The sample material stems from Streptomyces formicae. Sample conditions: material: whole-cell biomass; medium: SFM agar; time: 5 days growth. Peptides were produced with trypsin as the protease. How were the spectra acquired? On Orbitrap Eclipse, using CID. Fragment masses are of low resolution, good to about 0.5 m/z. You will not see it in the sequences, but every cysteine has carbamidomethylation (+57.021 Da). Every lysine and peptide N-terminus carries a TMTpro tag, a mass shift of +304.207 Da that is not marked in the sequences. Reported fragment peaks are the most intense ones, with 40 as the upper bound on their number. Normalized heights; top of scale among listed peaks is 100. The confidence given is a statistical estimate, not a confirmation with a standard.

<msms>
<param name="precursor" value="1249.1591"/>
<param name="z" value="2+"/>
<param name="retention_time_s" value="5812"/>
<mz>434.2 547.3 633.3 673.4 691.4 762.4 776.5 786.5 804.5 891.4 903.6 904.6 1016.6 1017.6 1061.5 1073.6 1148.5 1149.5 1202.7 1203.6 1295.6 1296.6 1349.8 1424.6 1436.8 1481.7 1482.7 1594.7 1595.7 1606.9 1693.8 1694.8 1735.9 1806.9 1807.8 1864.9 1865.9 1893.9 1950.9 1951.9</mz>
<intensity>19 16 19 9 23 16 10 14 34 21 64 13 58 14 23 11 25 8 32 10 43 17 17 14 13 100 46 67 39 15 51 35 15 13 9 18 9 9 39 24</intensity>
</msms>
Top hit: EIGSIVLGEFSGIEEGQSVSR
Match confidence: 99%
Mods: only the fixed ones
Error: +0.2 ppm
Bond coverage: 14 of 20
Neutral mass: 2496.304 Da
Residues the ladder does not order: G12-I13, G16-R21
Assigned peaks:
b1	434.2
b2	547.3
y6	633.3
b4-H2O	673.4
b4	691.4
y7	762.4
a5	776.5
b5-H2O	786.5
b5	804.5
y8	891.4
b6	903.6
b6 isotope	904.6
b7	1016.6
b7 isotope	1017.6
y10	1061.5
b8	1073.6
y11	1148.5
y11 isotope	1149.5
b9	1202.7
b9 isotope	1203.6
y12	1295.6
y12 isotope	1296.6
b10	1349.8
y13	1424.6
b11	1436.8
y14	1481.7
y14 isotope	1482.7
y15	1594.7
y15 isotope	1595.7
b13	1606.9
y16	1693.8
y16 isotope	1694.8
b14	1735.9
y17	1806.9
y17 isotope	1807.8
b15	1864.9
b15 isotope	1865.9
y18	1893.9
y19	1950.9
y19 isotope	1951.9